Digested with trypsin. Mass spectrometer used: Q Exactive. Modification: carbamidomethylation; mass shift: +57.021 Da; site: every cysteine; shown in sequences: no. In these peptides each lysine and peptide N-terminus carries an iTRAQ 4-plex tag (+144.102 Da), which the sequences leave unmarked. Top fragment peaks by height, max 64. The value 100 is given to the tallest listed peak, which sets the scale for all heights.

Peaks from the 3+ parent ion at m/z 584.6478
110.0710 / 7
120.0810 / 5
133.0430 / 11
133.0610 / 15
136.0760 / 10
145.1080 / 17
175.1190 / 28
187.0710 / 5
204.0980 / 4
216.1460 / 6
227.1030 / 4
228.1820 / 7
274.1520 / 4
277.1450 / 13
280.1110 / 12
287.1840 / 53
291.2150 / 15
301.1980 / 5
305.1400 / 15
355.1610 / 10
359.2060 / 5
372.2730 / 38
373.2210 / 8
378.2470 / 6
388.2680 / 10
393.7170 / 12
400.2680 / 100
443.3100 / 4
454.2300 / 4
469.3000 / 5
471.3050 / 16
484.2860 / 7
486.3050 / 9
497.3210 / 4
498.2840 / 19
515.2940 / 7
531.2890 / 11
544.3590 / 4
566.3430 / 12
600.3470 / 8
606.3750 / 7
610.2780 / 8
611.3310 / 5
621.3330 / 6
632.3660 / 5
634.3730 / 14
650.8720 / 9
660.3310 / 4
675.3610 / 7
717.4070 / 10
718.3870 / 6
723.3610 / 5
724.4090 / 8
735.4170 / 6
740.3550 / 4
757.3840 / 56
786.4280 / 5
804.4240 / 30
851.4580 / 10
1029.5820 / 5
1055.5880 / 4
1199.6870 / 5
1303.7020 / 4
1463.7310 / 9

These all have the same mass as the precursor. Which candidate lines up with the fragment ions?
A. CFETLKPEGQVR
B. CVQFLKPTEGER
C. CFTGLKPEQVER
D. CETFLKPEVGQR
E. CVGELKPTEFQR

CFTGLKPEQVER (C).

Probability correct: 0.99
Ion assignments:
- y6+, 757.38
- y1+, 175.12
- b6++, 498.28
- cleaved tag, 145.11
- b1+, 305.14
- a1+, 277.15
- immonium C(cam), 133.04
- y4+, 531.29
- int PEQ, 355.16
- y10++, 650.87
- y9++, 600.35
- y11++, 724.41
- b4+, 610.28
- y7++, 515.29
- b9++, 675.36
- y7+, 1029.58
- b8++, 611.33
- immonium F, 120.08
- b5+, 723.36
- y9+, 1199.69
- int GLK, 443.31
- y5+, 660.33
- y6-NH3+, 740.36
- int PEQV, 454.23
- int TGLK, 544.36